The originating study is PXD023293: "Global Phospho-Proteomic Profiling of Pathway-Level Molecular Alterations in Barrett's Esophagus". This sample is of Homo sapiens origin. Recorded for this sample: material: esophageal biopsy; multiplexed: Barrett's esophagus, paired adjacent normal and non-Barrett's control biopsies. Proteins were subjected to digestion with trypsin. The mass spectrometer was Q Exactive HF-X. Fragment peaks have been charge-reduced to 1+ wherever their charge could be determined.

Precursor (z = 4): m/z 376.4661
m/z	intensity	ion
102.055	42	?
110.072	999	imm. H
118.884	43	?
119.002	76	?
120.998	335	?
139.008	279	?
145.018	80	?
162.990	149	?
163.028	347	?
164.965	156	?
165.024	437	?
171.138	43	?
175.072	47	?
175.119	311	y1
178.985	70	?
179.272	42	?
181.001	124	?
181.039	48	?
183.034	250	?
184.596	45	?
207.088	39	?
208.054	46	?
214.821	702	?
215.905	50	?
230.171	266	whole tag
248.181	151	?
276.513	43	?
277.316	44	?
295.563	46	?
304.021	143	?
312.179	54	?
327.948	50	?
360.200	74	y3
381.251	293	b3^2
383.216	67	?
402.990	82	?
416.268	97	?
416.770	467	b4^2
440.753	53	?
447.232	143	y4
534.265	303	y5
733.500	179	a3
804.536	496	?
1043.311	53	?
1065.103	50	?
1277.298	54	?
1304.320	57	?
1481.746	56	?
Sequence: [+229.1629]-K[+229.1629]SSAHSSGQR
Assignment confidence: high, 99%
Modified residues: a TMT 6/10/11-plex tag on the N-terminus and a TMT 6/10/11-plex tag on K1; Chemical formula: C56[13C]8H109N19[15N]2O20; Error: -0.9 ppm; Bonds covered: 6 of 9; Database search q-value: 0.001; Source protein: Protein AF-10 (MLLT10, P55197); Position in protein: 319-328; Precursor neutral mass: 1501.835 Da